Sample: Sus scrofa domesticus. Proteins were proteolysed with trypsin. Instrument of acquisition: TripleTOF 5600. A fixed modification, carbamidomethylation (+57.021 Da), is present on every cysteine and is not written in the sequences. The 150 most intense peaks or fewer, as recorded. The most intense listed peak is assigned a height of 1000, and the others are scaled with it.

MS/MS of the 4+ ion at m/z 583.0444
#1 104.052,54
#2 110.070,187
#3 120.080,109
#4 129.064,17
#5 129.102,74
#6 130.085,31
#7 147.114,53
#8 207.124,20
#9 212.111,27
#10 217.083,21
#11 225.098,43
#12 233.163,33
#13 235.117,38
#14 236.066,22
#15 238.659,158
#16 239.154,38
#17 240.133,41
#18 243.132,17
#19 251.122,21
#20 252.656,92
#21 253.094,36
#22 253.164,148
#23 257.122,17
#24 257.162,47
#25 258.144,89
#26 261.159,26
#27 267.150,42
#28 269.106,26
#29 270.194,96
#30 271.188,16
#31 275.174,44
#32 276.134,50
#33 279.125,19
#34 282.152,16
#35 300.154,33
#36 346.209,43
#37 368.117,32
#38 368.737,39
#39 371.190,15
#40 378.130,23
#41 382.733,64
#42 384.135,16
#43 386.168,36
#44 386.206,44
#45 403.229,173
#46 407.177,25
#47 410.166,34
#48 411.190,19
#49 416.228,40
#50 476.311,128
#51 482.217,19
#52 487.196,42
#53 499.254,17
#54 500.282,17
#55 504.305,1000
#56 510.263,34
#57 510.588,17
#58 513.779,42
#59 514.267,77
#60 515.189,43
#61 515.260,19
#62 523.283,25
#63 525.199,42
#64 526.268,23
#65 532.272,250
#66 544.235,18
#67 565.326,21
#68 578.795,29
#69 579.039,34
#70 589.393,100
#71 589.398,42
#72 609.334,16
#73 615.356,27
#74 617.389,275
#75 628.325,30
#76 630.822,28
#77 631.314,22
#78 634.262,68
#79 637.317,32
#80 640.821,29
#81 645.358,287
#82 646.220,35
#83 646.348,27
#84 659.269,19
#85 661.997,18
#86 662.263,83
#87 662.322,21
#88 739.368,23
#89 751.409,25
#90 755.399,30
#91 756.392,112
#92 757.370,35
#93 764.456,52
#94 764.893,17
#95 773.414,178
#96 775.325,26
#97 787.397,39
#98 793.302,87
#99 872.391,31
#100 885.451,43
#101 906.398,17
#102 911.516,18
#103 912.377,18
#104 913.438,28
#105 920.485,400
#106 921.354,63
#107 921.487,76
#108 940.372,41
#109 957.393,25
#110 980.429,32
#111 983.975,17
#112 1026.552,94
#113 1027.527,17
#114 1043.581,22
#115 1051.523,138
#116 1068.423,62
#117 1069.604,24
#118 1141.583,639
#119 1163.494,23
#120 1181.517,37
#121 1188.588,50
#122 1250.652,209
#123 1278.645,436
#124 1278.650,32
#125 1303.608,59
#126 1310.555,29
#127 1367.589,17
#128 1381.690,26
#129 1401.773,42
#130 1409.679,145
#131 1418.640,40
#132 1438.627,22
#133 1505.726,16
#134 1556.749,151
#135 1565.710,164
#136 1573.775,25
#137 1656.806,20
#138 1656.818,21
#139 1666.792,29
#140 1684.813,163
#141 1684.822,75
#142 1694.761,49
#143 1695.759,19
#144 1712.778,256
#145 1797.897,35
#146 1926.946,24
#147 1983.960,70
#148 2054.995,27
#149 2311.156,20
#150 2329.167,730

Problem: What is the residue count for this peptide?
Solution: Residues: 19.

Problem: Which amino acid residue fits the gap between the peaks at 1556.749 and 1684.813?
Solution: The gap equals 128.064 and corresponds to glutamine (Q), which has a residue mass of 128.059.

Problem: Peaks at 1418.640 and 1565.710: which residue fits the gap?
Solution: A residue mass of 147.068, that of phenylalanine (F), matches the observed gap of 147.070.

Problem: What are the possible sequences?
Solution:
1) IRPHIFFDDHMFQIEGAQK, 0.99

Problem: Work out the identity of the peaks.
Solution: 504.31 = b4; 2329.17 = parent; 1141.58 = b9; 1278.65 = b10; 920.49 = y8; 645.36 = y6; 617.39 = b5; 1712.78 = y14; 532.27 = y5; 1250.65 = a10; 110.07 = imm(H); 773.41 = y7; 403.23 = y4; 1565.71 = y13; 1684.81 = b13; 1556.75 = b12; 253.16 = b2-NH3; 1409.68 = b11; 1051.52 = y9; 476.31 = a4; 756.39 = y7-NH3; 120.08 = imm(F); 589.39 = a5; 270.19 = b2; 1026.55 = b8; 252.66 = b4++; 258.14 = y2-NH3; 514.27 = y5-H2O; 921.49 = y8 isotope; 129.10 = y1-H2O; 1983.96 = b16; 382.73 = b6++; 1303.61 = y11; 104.05 = imm(M); 147.11 = y1; 764.46 = b6; 1188.59 = y10; 276.13 = internal-FQ; 1694.76 = y14-H2O; 257.16 = y2-H2O; 275.17 = y2; 386.21 = y4-NH3; 346.21 = y3; 515.19 = internal-FDDH; 225.10 = internal-DH-CO; 513.78 = b8++; 525.20 = internal-FFDD; 1418.64 = y12; 235.12 = internal-PH; 253.09 = internal-DH; 386.17 = internal-EGAQ; 1797.90 = b14; 757.37 = internal-PHIFFD; 300.15 = internal-IEG; 130.09 = y1-NH3; 755.40 = y7-H2O; 628.33 = y6-NH3; 578.80 = parent-NH3++++; 1666.79 = b13-H2O; 630.82 = b10-H2O++; 913.44 = y15++; 2055.00 = b17; 261.16 = internal-IF; 269.11 = internal-HM; 1381.69 = a11; 407.18 = internal-MFQ; 1926.95 = b15; 378.13 = internal-FDD; 739.37 = y18+++; 526.27 = y9++; 631.31 = b10-NH3++; 1656.82 = a13; 207.12 = internal-PH-CO; 1695.76 = y14-H2O isotope; 662.00 = b16+++; 911.52 = b7; 544.24 = internal-HMFQ; 983.98 = b16-NH3++; 384.14 = internal-DHM

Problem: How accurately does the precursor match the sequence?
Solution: The calculated m/z equals 583.0441; accordingly, the error equals +0.5 ppm.

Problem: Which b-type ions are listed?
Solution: b2, b4, b5, b6, b7, b8, b9, b10, b11, b12, b13, b14, b15, b16 and b17.